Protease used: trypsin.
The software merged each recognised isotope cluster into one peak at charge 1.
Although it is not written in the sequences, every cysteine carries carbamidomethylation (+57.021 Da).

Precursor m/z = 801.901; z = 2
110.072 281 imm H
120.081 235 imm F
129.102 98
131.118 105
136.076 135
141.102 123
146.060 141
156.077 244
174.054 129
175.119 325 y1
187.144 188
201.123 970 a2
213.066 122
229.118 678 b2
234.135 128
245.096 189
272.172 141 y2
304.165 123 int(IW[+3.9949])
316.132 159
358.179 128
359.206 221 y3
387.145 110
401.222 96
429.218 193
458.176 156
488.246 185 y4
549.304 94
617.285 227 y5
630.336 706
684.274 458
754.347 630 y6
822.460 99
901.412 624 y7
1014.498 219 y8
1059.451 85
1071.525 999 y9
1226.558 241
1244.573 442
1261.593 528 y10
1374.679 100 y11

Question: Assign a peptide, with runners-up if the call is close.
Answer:
  DIIW[+3.9949]GLFHEESPR	90%

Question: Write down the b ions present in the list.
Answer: b2.